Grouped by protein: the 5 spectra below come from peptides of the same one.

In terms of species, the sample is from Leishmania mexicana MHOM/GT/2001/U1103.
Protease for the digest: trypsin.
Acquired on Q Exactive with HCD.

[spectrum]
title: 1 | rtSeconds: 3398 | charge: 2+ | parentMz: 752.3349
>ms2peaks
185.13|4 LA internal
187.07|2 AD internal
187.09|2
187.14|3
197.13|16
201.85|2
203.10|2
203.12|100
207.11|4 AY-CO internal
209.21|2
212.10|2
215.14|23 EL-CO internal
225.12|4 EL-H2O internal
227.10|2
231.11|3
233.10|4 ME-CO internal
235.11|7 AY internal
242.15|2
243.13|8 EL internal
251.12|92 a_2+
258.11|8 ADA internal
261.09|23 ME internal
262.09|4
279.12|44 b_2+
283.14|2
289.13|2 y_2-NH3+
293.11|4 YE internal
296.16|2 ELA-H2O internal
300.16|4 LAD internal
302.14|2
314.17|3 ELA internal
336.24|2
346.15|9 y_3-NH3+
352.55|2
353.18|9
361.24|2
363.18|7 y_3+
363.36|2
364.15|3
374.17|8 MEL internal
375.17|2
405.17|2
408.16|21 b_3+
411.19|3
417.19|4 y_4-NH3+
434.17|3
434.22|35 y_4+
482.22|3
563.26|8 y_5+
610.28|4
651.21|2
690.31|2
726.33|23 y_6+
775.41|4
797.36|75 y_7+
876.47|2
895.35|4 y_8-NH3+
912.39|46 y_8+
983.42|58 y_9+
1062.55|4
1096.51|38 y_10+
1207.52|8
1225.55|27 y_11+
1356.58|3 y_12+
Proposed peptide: FMELADAYEAGMR (prob. 0.99)

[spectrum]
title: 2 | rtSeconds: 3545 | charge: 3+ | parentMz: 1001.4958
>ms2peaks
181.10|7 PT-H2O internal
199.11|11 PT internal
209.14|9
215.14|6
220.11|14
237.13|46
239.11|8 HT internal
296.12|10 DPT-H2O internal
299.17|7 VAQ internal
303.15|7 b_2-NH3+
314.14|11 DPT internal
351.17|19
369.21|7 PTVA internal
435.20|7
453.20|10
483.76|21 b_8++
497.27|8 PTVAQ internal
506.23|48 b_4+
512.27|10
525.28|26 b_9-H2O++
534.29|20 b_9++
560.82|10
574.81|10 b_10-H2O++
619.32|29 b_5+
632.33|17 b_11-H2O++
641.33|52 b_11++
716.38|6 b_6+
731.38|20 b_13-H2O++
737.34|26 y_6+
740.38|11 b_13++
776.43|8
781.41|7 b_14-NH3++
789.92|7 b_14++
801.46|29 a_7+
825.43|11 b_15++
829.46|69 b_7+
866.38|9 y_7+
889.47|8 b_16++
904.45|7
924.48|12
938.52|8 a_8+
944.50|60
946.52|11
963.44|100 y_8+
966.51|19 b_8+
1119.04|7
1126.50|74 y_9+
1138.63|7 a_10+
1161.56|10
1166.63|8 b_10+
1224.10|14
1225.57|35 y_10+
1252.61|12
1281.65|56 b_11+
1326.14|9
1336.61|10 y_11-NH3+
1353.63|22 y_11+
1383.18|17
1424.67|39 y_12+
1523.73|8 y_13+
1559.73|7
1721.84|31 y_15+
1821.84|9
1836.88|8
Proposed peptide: YRADLPLHTVDPTVAQVYPESLC(cam)AMR (prob. 0.90)

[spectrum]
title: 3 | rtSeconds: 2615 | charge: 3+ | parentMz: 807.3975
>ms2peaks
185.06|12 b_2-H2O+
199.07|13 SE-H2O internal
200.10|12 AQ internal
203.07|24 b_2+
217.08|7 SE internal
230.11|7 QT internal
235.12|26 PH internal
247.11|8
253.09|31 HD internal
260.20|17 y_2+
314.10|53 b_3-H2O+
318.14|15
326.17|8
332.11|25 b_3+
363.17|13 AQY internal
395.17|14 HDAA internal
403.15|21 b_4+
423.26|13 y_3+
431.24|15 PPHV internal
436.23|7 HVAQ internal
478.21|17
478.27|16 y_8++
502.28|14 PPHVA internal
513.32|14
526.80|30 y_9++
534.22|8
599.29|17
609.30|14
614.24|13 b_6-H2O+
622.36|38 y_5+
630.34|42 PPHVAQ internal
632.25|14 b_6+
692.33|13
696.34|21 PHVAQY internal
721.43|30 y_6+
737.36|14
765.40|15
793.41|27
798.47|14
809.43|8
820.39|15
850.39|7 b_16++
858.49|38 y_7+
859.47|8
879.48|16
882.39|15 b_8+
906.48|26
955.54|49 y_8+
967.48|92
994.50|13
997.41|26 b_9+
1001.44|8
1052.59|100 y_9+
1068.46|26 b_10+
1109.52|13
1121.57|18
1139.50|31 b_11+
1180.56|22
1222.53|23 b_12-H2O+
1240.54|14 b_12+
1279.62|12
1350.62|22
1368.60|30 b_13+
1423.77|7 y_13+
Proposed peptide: DSEAQTLHDAATQPPHVAQYLK (prob. 0.99)

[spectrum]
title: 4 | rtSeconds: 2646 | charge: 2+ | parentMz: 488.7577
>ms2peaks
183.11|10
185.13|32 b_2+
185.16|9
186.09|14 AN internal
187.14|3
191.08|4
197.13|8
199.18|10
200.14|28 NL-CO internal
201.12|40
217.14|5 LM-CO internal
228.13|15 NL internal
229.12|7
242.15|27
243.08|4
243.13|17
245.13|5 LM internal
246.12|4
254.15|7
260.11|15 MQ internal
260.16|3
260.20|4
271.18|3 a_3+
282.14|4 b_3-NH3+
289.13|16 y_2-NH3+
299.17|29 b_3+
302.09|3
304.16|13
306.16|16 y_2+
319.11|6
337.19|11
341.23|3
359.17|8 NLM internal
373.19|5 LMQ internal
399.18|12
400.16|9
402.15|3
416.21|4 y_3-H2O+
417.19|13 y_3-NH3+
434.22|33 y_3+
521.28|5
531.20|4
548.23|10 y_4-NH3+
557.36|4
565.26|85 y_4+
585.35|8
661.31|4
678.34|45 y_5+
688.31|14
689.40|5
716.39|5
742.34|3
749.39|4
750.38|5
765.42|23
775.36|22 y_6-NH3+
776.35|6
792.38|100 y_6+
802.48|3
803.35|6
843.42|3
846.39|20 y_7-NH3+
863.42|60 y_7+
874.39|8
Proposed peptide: LANLMQMR (prob. 0.99)

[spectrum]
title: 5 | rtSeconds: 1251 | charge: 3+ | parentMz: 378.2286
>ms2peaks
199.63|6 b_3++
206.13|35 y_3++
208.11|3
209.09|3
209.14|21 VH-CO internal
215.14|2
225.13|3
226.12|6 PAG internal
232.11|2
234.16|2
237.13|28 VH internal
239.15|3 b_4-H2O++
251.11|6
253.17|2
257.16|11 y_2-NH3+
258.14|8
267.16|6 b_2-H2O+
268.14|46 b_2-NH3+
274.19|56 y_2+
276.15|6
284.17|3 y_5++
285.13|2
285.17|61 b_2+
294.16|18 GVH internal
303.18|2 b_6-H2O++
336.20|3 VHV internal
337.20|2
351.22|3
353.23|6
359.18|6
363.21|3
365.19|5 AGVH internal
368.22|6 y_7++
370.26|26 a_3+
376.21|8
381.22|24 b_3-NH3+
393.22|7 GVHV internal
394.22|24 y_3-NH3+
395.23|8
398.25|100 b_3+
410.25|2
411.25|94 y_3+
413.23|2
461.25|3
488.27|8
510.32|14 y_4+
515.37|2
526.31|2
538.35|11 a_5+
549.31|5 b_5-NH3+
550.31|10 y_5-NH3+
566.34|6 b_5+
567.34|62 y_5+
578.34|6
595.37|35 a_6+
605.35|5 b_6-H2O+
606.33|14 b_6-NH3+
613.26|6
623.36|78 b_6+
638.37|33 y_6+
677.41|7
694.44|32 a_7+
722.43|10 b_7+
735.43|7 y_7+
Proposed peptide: QRLPAGVHVR (prob. 0.99)

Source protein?
Cilia- and flagella-associated protein 206 (LMXM_17_0150, E9AQZ0).

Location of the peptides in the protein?
FMELADAYEAGMR (45-57), QRLPAGVHVR (124-133), YRADLPLHTVDPTVAQVYPESLCAMR (134-159), LANLMQMR (319-326), DSEAQTLHDAATQPPHVAQYLK (350-371).

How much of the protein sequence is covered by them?
In residues: 79 of 390, or 20%.